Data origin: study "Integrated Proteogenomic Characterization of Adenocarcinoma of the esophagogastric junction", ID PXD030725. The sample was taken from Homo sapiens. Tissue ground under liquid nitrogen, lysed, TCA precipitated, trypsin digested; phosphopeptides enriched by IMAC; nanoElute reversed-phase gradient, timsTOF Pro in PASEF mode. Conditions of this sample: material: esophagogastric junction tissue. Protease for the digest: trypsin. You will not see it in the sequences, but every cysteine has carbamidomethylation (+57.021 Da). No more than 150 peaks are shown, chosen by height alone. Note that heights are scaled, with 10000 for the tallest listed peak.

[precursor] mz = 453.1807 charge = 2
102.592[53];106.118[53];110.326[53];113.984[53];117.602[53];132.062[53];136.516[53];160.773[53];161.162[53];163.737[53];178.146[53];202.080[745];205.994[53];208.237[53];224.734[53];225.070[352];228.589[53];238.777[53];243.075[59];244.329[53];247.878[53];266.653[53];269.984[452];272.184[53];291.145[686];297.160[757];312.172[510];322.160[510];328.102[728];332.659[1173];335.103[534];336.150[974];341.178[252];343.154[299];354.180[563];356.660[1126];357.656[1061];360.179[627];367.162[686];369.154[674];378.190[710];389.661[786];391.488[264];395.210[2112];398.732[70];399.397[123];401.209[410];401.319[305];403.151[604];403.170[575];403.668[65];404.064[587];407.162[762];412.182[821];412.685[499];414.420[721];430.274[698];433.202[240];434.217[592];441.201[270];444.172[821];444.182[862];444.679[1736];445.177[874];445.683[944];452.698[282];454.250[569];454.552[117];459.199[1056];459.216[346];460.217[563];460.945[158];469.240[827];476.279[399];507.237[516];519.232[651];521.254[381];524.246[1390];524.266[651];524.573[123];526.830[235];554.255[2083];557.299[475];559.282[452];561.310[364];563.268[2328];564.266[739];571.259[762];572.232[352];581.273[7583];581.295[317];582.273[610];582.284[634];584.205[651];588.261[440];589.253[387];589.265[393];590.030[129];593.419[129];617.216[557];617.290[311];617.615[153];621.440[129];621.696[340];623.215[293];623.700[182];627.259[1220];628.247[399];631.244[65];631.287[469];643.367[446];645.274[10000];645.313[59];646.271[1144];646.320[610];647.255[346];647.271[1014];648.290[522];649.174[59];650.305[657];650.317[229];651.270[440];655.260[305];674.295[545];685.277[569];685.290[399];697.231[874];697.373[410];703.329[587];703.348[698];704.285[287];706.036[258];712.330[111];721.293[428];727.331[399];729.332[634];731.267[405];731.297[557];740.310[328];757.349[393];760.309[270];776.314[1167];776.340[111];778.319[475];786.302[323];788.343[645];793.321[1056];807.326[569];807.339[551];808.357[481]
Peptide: EMGEM(ox)HR
Est. probability: 0.98
Next best: none found
Mods: oxidation on M5
Monoisotopic mass: 904.3531 Da
Error: -6.9 ppm
Share of listed intensity explained: 32%
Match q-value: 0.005
Organism: Homo sapiens
Neutral mass: 904.347 Da
Fragment annotation: b2-H2O (243.075) | y2 (312.172) | y3-CH4SO (395.210) | y3-H2O (441.201) | precursor-H2O^2 (444.182) | precursor-NH3^2 (444.679) | precursor-NH3^2+i (445.177) | precursor-NH3^2+2i (445.683) | y3 (459.216) | y5-CH4SO (581.273) | y5-CH4SO+i (582.273) | y4 (588.261) | y5-H2O (627.259) | y5-NH3 (628.247) | y5 (645.274) | y6 (776.314)